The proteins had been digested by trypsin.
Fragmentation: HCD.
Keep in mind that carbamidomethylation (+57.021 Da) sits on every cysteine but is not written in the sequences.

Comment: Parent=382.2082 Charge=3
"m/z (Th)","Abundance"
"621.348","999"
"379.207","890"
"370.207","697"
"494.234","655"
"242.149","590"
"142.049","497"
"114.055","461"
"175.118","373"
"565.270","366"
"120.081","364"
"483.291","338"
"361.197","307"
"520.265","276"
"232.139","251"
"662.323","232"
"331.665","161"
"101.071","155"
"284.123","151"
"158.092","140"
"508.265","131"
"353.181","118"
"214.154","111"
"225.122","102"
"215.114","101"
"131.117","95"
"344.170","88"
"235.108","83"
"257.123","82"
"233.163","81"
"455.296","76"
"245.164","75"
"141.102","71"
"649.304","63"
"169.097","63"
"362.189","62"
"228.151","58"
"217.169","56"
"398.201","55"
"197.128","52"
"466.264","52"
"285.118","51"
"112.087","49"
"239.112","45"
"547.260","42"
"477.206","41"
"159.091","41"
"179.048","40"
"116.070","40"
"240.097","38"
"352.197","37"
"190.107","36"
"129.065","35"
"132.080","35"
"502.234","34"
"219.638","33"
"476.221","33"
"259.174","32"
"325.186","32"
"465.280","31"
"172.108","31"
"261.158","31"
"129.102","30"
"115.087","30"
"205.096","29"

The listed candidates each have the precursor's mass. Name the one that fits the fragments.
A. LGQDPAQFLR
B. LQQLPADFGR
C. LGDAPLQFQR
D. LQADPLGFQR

Option B: LQQLPADFGR. The b and y ion matches total 1 for A, 11 for B, 1 for C and 2 for D.

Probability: 0.99
Peak annotations: 379.207 -> y_3, 370.207 -> b_3, 494.234 -> y_4, 242.149 -> b_2, 175.118 -> y_1, 565.270 -> y_5, 120.081 -> immonium F, 483.291 -> b_4, 361.197 -> y_3-H2O, 232.139 -> y_2, 662.323 -> y_6, 331.665 -> y_6++, 101.071 -> immonium Q, 284.123 -> int(PAD), 158.092 -> y_1-NH3, 353.181 -> b_3-NH3, 214.154 -> a_2, 225.122 -> b_2-NH3, 215.114 -> y_2-NH3, 257.123 -> int(QQ), 455.296 -> a_4, 141.102 -> int(PA-CO), 169.097 -> int(PA), 466.264 -> b_4-NH3, 112.087 -> immonium R-NH3, 547.260 -> y_5-H2O, 477.206 -> y_4-NH3, 352.197 -> b_3-H2O, 190.107 -> y_3++, 476.221 -> y_4-H2O, 465.280 -> b_4-H2O, 205.096 -> int(FG)